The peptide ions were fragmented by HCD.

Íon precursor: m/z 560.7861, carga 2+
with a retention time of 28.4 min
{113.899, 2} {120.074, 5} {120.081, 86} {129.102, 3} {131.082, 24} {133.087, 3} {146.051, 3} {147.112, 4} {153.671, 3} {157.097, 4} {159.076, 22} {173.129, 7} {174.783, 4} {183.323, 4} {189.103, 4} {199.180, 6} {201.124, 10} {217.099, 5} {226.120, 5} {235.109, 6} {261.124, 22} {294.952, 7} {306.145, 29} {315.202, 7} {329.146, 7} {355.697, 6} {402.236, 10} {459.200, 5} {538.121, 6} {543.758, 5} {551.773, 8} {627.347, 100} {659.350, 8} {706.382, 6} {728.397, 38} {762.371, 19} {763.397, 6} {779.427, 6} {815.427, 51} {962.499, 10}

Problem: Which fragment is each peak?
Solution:
- y1, 147.112
- y3, 315.202
- y4, 402.236
- y6, 627.347
- y7, 728.397
- y8, 815.427
- y9, 962.499
- b2, 159.076
- b3, 306.145
- y1-H2O, 129.102
- y2-NH3, 201.124
- y7-H2O²⁺, 355.697
- a2, 131.082
- precursor-H2O²⁺, 551.773
- int(FS-H2O), 217.099
- int(PQ), 226.120
- int(FS), 235.109
- immonium F, 120.081

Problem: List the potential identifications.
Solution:
1. SAFSTPQSPAK	confident

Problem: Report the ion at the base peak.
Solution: m/z 627.347 is identified as y6, representing the last 6 residues (PQSPAK), charge 1+.

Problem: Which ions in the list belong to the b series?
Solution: b2 and b3.